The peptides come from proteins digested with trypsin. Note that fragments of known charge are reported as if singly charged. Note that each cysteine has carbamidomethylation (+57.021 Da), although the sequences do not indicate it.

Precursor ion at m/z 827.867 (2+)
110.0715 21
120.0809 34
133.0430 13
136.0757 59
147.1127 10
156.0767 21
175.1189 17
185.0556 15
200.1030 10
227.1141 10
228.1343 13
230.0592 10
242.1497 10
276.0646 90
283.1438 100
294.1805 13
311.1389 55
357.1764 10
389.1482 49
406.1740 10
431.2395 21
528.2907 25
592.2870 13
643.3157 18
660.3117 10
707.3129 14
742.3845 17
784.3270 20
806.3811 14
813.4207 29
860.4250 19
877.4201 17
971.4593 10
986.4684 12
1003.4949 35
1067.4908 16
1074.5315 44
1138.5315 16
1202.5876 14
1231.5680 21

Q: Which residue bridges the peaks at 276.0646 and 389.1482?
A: The residue matching the gap of 113.0836 is leucine or isoleucine (L/I), residue mass 113.0841.

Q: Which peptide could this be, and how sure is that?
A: CDLQAW[Trp->Kynurenin]AVDM[Oxidation]AQAR
Probability correct: 90%

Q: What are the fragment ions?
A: 175.1189 (y1); 592.2870 (y5); 707.3129 (y6); 806.3811 (y7); 877.4201 (y8); 1067.4908 (y9); 1138.5315 (y10); 276.0646 (b2); 389.1482 (b3); 528.2907 (y5-CH4SO); 643.3157 (y6-CH4SO); 742.3845 (y7-CH4SO); 813.4207 (y8-CH4SO); 1003.4949 (y9-CH4SO); 1074.5315 (y10-CH4SO); 1202.5876 (y11-CH4SO); 133.0430 (a1); 357.1764 (int(DLQ))